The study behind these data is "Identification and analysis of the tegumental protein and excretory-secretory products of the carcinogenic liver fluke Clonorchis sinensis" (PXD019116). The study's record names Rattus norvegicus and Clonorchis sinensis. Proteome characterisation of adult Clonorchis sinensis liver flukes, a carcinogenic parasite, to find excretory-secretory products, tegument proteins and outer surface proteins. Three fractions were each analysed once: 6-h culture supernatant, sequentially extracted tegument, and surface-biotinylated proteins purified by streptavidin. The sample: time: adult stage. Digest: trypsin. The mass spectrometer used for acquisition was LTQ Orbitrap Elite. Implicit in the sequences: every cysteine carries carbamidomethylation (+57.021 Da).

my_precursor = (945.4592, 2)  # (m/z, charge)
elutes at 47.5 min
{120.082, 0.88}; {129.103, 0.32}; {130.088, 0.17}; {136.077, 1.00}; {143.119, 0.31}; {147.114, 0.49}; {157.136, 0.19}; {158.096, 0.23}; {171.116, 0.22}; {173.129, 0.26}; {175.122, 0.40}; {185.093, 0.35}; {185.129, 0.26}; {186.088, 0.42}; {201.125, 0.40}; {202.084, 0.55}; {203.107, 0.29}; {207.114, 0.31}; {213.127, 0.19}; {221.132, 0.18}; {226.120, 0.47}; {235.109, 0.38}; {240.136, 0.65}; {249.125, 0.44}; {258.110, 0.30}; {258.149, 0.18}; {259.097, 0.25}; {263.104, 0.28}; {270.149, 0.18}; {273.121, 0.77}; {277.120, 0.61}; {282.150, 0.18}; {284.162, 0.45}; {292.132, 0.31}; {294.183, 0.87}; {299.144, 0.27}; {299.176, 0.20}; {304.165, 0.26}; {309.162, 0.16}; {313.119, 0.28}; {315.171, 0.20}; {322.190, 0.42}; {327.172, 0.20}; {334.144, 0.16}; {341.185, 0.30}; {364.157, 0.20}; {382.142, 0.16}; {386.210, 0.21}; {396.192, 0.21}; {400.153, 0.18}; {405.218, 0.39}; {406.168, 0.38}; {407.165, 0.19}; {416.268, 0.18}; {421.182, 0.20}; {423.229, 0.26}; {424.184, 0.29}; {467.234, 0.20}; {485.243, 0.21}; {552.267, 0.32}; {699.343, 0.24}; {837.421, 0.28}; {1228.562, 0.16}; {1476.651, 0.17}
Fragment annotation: 120.082 is imm F, 129.103 is y1-H2O, 130.088 is y1-NH3, 147.114 is y1, 240.136 is b3-H2O, 258.110 is int AAD, 258.149 is b3, 273.121 is int SNA, 292.132 is int FGS, 294.183 is y2, 299.176 is int NAI, 315.171 is int LSN, 327.172 is b4-H2O, 334.144 is int ADF, 386.210 is int LSNA, 405.218 is y3-H2O, 423.229 is y3, 552.267 is y4, 699.343 is y5
Putative peptide: GSLSNAIAADFGSFEEFK
Confidence: 0.90
Theoretical neutral mass: 1888.8843 Da | Share of listed intensity explained: 35% | Backbone bonds with an ion: 6 of 17 | Observed mass: 1888.904 Da | Residues the ladder does not order: G1-L3, S4-S13